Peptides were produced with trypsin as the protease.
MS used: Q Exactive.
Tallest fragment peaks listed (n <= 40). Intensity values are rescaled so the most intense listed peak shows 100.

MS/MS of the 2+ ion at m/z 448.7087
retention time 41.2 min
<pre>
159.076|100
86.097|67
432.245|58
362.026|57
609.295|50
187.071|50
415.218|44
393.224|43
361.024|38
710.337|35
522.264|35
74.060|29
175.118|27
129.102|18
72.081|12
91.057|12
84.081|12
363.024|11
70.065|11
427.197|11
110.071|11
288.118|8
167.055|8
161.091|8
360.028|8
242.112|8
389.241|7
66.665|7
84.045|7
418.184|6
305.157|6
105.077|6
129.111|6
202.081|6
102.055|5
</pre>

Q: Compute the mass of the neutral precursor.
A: A neutral mass of 895.403 Da follows from (m/z − 1.00728) × 2.

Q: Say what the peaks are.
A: 74.060 imm T | 84.045 imm E-H2O | 102.055 imm E | 159.076 a2 | 175.118 y1 | 187.071 b2 | 288.118 b3 | 393.224 y3 | 522.264 y4 | 609.295 y5 | 710.337 y6

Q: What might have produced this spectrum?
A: DATSEAFR
Probability correct: 0.99

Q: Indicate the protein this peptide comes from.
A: Tryptophan synthase (TRP5, P00931), residues 465 to 472.

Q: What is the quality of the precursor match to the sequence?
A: Calculated m/z 448.7091 implies an error of -0.8 ppm.

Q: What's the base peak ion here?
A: m/z 159.076 is identified as a2, representing the first 2 residues (DA), charge 1+, minus CO.

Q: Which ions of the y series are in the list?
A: y1, y3, y4, y5 and y6.